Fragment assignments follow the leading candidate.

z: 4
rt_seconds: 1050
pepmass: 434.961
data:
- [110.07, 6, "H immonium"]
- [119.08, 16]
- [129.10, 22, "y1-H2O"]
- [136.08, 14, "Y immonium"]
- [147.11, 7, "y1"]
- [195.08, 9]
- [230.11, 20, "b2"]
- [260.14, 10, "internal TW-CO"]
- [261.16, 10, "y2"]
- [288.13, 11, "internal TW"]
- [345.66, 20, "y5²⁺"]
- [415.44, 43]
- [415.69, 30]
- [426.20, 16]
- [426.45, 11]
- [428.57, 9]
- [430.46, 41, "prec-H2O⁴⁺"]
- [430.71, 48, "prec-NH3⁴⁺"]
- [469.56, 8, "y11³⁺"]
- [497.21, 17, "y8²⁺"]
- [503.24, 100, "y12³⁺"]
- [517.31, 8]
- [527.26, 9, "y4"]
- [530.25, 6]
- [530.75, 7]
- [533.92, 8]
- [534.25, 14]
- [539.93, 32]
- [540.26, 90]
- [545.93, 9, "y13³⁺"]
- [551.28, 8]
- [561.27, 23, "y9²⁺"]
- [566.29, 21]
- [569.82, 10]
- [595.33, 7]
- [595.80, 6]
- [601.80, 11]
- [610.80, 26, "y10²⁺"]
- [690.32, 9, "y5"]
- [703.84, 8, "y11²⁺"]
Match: TQTWVKSSEYHENK (prob. 0.99)
Mods: none | Monoisotopic mass: 1735.8166 Da | Bond coverage: 10 of 13 | Precursor neutral mass: 1735.815 Da

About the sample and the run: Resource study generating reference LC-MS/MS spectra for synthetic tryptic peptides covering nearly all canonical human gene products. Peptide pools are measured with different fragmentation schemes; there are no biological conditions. Fragmentation used: HCD. Origin: chemical peptide synthesis.